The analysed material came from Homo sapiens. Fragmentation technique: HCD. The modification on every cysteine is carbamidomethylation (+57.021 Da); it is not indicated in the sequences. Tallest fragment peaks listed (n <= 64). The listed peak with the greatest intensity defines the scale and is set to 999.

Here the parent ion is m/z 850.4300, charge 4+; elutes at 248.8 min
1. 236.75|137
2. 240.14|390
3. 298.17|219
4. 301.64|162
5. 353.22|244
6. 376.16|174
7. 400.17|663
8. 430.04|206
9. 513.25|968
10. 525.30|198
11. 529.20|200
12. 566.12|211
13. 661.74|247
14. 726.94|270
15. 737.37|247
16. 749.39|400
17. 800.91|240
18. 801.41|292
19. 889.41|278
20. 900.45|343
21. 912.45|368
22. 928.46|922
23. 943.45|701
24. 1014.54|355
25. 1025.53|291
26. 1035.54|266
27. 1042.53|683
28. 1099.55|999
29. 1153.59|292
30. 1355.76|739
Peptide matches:
  CPAALPLSNLYETLGVVGSTTTQLYTDRTEK, strong, 90%
PTMs: only the fixed ones | Molecular formula: C148H240N38O51S | Calculated monoisotopic mass: 3397.7075 Da | Precursor error: -4.9 ppm | Matched intensity: 43% | Neutral mass: 3397.691 Da | Residues the ladder does not order: C1-A4, P6-E12, T13-L14, G15-T22, T26-K31
Fragment ions:
* 240.14 = int(PAA)
* 353.22 = int(PAAL)
* 400.17 = b4
* 513.25 = b5
* 525.30 = int(PLSNL)
* 749.39 = y6
* 912.45 = y7
* 928.46 = y17 2+
* 1025.53 = y8
* 1035.54 = y19 2+
* 1153.59 = y9